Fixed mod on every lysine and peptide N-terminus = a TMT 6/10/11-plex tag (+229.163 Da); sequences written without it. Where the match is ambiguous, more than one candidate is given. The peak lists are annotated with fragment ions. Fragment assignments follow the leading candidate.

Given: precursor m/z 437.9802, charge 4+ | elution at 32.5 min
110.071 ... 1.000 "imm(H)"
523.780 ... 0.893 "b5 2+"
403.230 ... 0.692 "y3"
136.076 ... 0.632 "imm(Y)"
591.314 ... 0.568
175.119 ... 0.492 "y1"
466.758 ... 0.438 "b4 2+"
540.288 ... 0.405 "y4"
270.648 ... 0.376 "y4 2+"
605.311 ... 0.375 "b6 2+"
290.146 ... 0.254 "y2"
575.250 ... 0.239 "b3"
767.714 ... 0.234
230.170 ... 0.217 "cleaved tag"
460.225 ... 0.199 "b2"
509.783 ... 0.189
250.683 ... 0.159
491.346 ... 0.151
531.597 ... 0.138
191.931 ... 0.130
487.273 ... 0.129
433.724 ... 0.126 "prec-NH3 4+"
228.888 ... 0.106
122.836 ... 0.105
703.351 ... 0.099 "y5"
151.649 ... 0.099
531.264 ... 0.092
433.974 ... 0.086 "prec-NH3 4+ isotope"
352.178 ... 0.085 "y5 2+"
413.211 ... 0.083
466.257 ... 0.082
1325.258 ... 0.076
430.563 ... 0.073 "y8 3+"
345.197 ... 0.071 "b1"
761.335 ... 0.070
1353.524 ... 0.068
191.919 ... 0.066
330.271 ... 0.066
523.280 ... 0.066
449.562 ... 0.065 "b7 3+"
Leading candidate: DDDKNYHIDR
Assignment confidence: 0.99
Runners-up: none found
PTMs: only the fixed ones
Chemical formula: C69[13C]8H119N19[15N]2O25
Neutral mass: 1747.892 Da
Residues whose order the peaks leave open: none

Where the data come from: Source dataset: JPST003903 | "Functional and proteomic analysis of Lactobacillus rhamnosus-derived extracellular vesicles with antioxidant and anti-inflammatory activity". Organism: Lacticaseibacillus rhamnosus. Sample conditions: strain: BS-Pro-8 (KCTC 15876BP); material: bacterial vesicles (extracellular vesicles and cell-derived vesicles, pooled); method: TMT 6-plex, nano-LC C18, Orbitrap Exploris 480; tmt channels: extracellular vesicles and cell-derived vesicles. Protein cleavage by trypsin. Fragmentation used: HCD.